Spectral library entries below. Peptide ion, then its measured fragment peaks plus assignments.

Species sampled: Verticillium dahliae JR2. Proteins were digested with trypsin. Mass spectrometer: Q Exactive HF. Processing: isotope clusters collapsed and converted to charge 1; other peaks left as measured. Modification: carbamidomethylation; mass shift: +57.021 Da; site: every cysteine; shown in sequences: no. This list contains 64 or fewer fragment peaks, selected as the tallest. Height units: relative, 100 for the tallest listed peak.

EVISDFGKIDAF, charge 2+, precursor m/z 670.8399
102.056/3 = a1;
120.081/33 = imm F;
129.102/25;
133.939/1;
136.075/1;
138.091/2;
156.102/6;
159.076/5 = DA-28 internal;
166.086/34 = y1;
168.916/1;
173.129/9;
175.120/1;
183.113/24;
183.150/2;
185.165/2 = VI-28 internal;
186.124/18 = GK internal;
187.071/5 = DA internal;
187.124/1;
187.143/1;
201.123/100 = a2;
203.066/1 = SD internal;
211.108/17 = b2-18;
213.161/1 = VI internal;
229.118/58 = b2;
237.123/8 = y2;
296.196/5;
298.140/3 = ISD-18 internal;
305.064/2;
316.151/8 = ISD internal;
324.191/8 = b3-18;
333.191/10 = FGK internal;
342.205/2 = b3;
350.136/2 = SDF internal;
407.158/2 = SDFG internal;
411.225/2 = b4-18;
414.232/2 = GKID internal;
428.255/3;
435.224/2;
446.275/6 = FGKI internal;
448.217/2 = y8-17^2;
485.271/6;
535.248/3;
561.302/8;
593.327/2 = y5;
630.322/2;
632.339/10 = y6-18;
644.353/2;
648.331/12;
650.352/11 = y6;
747.374/2;
748.357/1 = b7;
761.418/2;
763.361/7;
791.422/1;
797.416/7 = y7;
834.401/6;
876.439/2 = b8;
912.442/5 = y8;
947.476/2;
981.469/3 = y9-18;
999.484/8 = y9;
1000.473/2;
1112.562/2 = y10;
1113.552/2
ID confidence: 0.99

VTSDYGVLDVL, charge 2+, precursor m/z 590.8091
84.081/2;
86.097/100 = imm L/I;
87.045/3;
88.039/4 = imm D;
89.060/15;
102.092/2;
120.081/20;
128.107/8;
129.102/10 = GV-28 internal;
132.102/86 = y1;
133.086/20;
136.076/39 = imm Y;
157.098/4 = GV internal;
169.097/3;
173.129/31 = a2;
177.112/7;
183.114/3 = b2-18;
184.170/3;
185.164/2;
187.108/42 = DV-28 internal;
201.124/30 = b2;
203.138/9;
207.114/2;
215.103/23 = DV internal;
221.092/7 = YG internal;
229.118/44 = LD internal;
231.171/31 = y2;
235.108/3;
256.165/3;
270.146/4 = b3-18;
275.138/3;
282.182/4;
286.101/4 = TSD-18 internal;
300.192/3;
304.112/13 = TSD internal;
320.160/13 = YGV internal;
328.186/11 = y3-18;
336.119/4 = DYG internal;
385.209/7 = GVLD internal;
403.180/14 = b4;
407.194/3;
417.194/2;
423.151/4 = SDYG internal;
435.185/9 = DYGV internal;
467.173/3;
490.340/4;
494.228/3;
504.207/3;
506.186/4;
522.218/8;
524.201/4;
538.248/4 = a5;
548.257/6;
566.243/3 = b5;
587.247/4;
595.265/3;
605.252/12 = b6-18;
621.287/3;
623.267/26 = b6;
635.299/3;
694.345/2 = a7;
704.319/7 = b7-18;
722.337/17 = b7;
835.409/3 = b8
ID confidence: 0.99